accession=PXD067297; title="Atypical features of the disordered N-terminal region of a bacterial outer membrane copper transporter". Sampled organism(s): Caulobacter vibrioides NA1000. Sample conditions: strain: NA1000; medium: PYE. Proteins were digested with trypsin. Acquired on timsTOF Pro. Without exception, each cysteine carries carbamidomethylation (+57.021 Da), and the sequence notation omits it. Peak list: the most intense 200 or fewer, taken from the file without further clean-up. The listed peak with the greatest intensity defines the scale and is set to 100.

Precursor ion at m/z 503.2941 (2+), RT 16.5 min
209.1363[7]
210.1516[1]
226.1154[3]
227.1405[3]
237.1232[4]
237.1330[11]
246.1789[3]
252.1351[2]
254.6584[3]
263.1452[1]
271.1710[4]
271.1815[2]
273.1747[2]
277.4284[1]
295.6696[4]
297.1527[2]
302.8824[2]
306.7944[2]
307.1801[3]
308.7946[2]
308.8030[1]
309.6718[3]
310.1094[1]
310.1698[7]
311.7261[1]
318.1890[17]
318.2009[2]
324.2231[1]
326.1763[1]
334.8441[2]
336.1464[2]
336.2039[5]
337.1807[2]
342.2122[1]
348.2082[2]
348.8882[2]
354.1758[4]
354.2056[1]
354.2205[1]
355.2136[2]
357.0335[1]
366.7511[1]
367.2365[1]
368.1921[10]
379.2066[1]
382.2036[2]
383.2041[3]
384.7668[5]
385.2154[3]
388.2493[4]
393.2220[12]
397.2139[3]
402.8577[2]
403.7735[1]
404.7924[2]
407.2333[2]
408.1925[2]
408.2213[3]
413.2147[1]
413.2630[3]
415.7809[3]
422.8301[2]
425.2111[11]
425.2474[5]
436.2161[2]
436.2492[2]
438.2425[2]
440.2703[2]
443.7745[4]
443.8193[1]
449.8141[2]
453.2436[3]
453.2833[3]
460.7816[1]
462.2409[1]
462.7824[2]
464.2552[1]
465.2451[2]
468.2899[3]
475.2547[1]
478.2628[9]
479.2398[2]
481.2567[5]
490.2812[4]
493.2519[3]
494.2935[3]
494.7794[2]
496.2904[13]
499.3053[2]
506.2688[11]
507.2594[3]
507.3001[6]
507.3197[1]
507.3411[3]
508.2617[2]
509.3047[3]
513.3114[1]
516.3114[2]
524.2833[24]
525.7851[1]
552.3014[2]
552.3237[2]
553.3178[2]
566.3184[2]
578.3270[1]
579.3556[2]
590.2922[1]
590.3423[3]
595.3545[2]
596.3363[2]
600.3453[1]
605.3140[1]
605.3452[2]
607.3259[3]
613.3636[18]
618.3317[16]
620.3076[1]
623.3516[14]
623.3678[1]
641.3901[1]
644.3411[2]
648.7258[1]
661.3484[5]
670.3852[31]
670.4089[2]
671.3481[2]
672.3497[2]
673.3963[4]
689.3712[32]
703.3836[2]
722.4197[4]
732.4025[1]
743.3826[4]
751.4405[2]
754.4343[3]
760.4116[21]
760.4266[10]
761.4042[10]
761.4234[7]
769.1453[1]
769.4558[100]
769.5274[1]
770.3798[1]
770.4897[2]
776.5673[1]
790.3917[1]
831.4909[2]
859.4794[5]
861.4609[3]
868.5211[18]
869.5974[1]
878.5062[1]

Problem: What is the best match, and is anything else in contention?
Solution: HVVGPQAAVK (almost certain)

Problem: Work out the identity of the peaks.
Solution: 246.1789: y2 | 388.2493: y4 | 516.3114: y5 | 613.3636: y6 | 307.1801: y6++ | 670.3852: y7 | 769.4558: y8 | 868.5211: y9 | 237.1330: b2 | 336.2039: b3 | 393.2220: b4 | 490.2812: b5 | 618.3317: b6 | 309.6718: b6++ | 689.3712: b7 | 760.4116: b8 | 859.4794: b9 | 596.3363: y6-NH3 | 318.1890: b3-H2O | 671.3481: b7-H2O | 672.3497: b7-NH3 | 743.3826: b8-NH3 | 209.1363: a2 | 590.3423: a6 | 494.2935: precursor-H2O++ | 494.7794: precursor-NH3++ | 226.1154: internal PQ | 297.1527: internal PQA | 354.1758: internal GPQA | 368.1921: internal PQAA | 382.2036: internal VGPQ

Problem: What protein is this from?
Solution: PTS system, IIA component (CCNA_00240, A0A0H3C6B5), residues 22 to 31.

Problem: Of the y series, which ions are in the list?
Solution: y2, y4, y5, y6, y7, y8 and y9.

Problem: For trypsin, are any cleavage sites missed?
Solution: Zero.